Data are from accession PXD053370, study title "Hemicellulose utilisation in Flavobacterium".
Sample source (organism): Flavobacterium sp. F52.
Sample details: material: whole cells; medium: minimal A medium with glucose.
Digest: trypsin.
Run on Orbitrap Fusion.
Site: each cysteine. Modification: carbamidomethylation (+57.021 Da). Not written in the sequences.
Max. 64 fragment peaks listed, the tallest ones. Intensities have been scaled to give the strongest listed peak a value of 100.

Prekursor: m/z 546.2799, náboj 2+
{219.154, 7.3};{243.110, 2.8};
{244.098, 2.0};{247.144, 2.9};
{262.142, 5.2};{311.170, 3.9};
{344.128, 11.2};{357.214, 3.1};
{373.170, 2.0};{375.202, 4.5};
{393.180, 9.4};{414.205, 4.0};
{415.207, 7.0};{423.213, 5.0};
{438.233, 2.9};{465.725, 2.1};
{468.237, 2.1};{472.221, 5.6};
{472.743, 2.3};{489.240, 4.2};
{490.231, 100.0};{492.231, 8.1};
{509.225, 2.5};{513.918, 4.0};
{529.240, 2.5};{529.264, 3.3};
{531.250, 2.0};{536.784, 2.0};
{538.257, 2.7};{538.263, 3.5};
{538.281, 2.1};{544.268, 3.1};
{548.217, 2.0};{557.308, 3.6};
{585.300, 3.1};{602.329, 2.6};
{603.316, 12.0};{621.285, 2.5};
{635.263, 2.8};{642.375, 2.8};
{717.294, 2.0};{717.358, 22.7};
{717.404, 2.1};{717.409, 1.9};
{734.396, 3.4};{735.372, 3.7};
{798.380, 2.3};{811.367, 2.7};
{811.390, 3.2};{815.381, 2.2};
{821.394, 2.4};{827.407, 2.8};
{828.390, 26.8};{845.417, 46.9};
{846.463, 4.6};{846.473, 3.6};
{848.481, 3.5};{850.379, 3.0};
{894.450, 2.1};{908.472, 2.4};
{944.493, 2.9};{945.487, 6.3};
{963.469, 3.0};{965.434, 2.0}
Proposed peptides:
  FVQNIPMDK 0.99
Fragment annotation:
- 243.110: internal QN
- 247.144: b2
- 262.142: y2
- 344.128: internal PMD
- 375.202: b3
- 393.180: y3
- 414.205: y7-H2O++
- 423.213: y7++
- 472.221: b4-NH3
- 472.743: y8++
- 489.240: b4
- 490.231: y4
- 585.300: b5-NH3
- 602.329: b5
- 603.316: y5
- 717.358: y6
- 827.407: y7-H2O
- 828.390: y7-NH3
- 845.417: y7
- 944.493: y8